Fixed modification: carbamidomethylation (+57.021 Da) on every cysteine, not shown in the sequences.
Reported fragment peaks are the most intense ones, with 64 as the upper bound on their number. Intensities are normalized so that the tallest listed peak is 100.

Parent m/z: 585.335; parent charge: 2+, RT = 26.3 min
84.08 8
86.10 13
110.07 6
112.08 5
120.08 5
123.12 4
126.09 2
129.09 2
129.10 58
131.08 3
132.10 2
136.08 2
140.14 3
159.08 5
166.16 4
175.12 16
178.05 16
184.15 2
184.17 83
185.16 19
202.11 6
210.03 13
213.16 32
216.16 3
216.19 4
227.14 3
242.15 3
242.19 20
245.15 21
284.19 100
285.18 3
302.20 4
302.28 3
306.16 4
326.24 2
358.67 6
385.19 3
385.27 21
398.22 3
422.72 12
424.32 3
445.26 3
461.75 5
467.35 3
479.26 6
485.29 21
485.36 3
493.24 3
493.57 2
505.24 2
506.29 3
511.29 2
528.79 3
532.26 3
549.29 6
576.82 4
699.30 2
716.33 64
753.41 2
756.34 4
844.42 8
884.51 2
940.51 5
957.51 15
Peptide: IVLKPNAGSDR
Confidence: firm
Chemical formula: C50H88N16O16 | Bonds covered: 6 of 10 | Protein's organism: Ectocarpus siliculosus | Neutral mass: 1168.655 Da | Order taken from the database: P5-N6, A7-D10
Assigned peaks: Imm-K-NH3 = 84.08 | Imm-L/I = 86.10 | y1 = 175.12 | a2 = 185.16 | b2 = 213.16 | b3 = 326.24 | y7++ = 358.67 | y8++ = 422.72 | y9++ = 479.26 | y5 = 505.24 | y10++ = 528.79 | precursor-NH3++ = 576.82 | y7-NH3 = 699.30 | y7 = 716.33 | y8 = 844.42 | y9 = 957.51

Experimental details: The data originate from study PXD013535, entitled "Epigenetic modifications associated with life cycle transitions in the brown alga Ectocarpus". Organism: Ectocarpus siliculosus. The proteins were cleaved with trypsin. The spectra come from Q Exactive HF-X, and fragmentation was by HCD.